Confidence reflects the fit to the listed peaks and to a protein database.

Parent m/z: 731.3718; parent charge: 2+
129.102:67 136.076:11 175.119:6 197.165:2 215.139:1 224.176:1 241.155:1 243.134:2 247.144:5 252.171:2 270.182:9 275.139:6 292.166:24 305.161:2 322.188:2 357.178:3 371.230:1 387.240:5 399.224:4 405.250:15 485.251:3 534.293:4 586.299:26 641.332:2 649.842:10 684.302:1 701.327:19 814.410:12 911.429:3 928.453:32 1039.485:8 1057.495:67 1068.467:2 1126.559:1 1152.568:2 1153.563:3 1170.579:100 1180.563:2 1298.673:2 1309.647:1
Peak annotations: y1+ = 175.119, y2+ = 322.188, y3+ = 485.251, y4+ = 586.299, y5+ = 701.327, y6+ = 814.410, y7+ = 928.453, y8+ = 1057.495, y9+ = 1170.579, y10+ = 1298.673, y10++ = 649.842, b2+ = 292.166, b3+ = 405.250, b4+ = 534.293, y2-NH3+ = 305.161, y5-NH3+ = 684.302, y7-NH3+ = 911.429, y8-H2O+ = 1039.485, y9-H2O+ = 1152.568, y9-NH3+ = 1153.563, y10-NH3++ = 641.332, b2-NH3+ = 275.139, b3-H2O+ = 387.240, internal-IE-CO = 215.139, internal-IE = 243.134, internal-IEN = 357.178, internal-KIE = 371.230, Imm-Y = 136.076
Putative peptide: YKIENIDTYFR
Assignment confidence: 99%
Close rivals: none found
Modifications: none | Elemental formula: C68H100N16O20 | Theoretical neutral mass: 1460.7300 Da | Precursor error: -0.6 ppm | Matched intensity: 79% | Bonds covered: 10 of 10 | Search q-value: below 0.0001 | From protein: Uncharacterized protein (Fjoh_2066, A5FI72) | Position in protein: 7-17 | Protein's organism: Flavobacterium johnsoniae | Measured neutral mass: 1460.729 Da | Residues whose order the peaks leave open: none

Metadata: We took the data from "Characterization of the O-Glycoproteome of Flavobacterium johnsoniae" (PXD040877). The sample originates from Flavobacterium johnsoniae UW101. Experimental condition: strain: UW101; extract: SDS-PAGE gel bands, trypsin digest. The proteins underwent trypsin digestion. Acquisition instrument: Orbitrap Fusion Lumos.